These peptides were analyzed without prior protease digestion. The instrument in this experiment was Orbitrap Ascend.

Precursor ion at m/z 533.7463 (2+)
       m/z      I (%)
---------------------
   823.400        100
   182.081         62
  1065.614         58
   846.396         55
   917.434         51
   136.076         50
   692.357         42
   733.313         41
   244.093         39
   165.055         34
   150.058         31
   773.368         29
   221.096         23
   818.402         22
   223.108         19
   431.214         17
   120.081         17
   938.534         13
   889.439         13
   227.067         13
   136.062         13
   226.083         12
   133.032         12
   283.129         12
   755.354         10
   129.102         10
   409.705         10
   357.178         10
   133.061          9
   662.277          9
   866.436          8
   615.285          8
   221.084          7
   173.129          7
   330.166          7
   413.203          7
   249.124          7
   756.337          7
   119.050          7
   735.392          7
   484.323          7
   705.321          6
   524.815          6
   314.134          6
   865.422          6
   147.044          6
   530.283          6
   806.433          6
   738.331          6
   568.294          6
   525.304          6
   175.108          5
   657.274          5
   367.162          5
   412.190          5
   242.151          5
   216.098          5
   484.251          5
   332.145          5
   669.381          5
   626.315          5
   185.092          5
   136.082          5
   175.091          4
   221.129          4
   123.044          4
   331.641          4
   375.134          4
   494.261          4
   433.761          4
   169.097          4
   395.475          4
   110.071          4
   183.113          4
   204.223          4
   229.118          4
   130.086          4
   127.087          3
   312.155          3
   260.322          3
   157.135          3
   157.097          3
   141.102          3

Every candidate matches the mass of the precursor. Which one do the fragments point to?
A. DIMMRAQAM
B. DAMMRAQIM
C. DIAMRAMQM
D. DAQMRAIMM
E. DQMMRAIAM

Final answer: E, DQMMRAIAM. b and y ions matched to peaks: 5 for A, 2 for B, 3 for C, 2 for D and 12 for E.

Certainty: firm
Peak labels:
150.058  y1
221.096  y2
692.357  y6
823.400  y7
244.093  b2
375.134  b3
662.277  b5
331.641  b5 2+
733.313  b6
367.162  b6 2+
846.396  b7
917.434  b8
226.083  b2-H2O
227.067  b2-NH3
216.098  a2
705.321  a6
818.402  a7
889.439  a8